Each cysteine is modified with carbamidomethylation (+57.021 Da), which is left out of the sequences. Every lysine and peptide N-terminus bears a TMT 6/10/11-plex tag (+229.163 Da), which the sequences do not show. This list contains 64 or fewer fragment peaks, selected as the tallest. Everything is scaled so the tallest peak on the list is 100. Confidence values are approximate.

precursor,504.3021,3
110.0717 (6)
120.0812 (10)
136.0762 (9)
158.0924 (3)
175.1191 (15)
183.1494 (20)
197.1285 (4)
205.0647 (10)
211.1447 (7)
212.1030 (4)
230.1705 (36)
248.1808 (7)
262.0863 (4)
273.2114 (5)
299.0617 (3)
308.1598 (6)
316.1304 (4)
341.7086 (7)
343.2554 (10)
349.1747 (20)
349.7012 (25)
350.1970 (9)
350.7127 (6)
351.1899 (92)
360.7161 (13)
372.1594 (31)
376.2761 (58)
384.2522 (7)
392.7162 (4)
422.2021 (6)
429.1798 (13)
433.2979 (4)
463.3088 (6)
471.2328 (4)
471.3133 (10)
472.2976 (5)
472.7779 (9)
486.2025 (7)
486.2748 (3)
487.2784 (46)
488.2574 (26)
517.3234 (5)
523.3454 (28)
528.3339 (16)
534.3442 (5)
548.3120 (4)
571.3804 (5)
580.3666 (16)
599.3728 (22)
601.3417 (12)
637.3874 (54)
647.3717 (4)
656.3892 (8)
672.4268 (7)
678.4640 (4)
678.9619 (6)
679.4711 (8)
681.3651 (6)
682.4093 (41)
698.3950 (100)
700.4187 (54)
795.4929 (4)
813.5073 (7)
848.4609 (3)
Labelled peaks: y1 = 175.1191; y4 = 488.2574; y5 = 601.3417; y6 = 698.3950; y6^2+ = 349.7012; b1 = 343.2554; b2 = 471.3133; b3 = 528.3339; b4 = 599.3728; b5 = 700.4187; b6 = 813.5073; y1-NH3 = 158.0924; y4-NH3 = 471.2328; y6-NH3 = 681.3651; b5-H2O = 682.4093; b6-H2O = 795.4929; a4 = 571.3804; a5 = 672.4268; tag ion = 230.1705
Candidates, best first:
1. IQGATIPINQAR: 0.99
Modifications: only the fixed ones
Calculated mass: 1509.8830 Da
Precursor error: +1.0 ppm
Intensity explained: 41%
Backbone bonds with an ion: 9 of 11
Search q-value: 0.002
Organism: Mus musculus
Order taken from the database: N9-A11

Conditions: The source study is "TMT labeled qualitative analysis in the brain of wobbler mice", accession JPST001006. Sample from Mus musculus. Sample details: material: brain; tmt mix: wobbler and wild type; fraction: 12. The digesting enzyme was trypsin. Spectra from Q Exactive.